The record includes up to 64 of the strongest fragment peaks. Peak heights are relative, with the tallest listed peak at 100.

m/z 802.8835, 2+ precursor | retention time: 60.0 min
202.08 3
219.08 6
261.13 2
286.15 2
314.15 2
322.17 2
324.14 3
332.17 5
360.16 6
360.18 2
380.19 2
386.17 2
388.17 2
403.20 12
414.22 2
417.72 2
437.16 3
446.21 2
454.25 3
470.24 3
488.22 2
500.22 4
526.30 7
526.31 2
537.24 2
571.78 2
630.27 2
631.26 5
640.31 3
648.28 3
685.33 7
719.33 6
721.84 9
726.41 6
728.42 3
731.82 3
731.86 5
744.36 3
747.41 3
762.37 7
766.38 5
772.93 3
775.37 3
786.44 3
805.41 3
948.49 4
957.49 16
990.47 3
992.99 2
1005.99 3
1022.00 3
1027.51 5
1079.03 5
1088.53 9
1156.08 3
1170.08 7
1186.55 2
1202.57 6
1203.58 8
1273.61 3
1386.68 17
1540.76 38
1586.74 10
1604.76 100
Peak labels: {"b2": 219.08, "b3-H2O": 314.15, "b3": 332.17, "b4": 403.20, "internal M(ox)LAN": 446.21, "y8-H2O^2": 470.24, "b5-NH3": 500.22, "y4": 526.30, "b6-H2O": 630.27, "b6-NH3": 631.26, "b6": 648.28, "y12-NH3^2": 685.33, "b7": 719.33, "y6": 726.41, "y8": 957.49, "y9": 1088.53, "y10": 1202.57, "y10 iso1": 1203.58, "y11": 1273.61, "y12": 1386.68, "precursor": 1604.76}
Proposed sequence: AM(ox)LANMAC(cam)SLIEHK, secure
Mods: oxidation on M2 and carbamidomethylation on C8 | Chemical formula: C66H113N19O21S3 | Calculated monoisotopic mass: 1603.7521 Da | Cleavages seen: 8 of 13 | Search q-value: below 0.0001 | Protein: Large ribosomal subunit protein bL17 (rplQ, A5FN14) | Neutral mass: 1603.752 Da | Order not shown by the fragments: A1-M2, S9-L10, I11-K14

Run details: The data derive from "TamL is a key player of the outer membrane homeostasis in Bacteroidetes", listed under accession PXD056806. Origin (species): Flavobacterium johnsoniae. Recorded for this sample: medium: CYE medium. enzyme=trypsin. Acquisition was done on timsTOF Pro.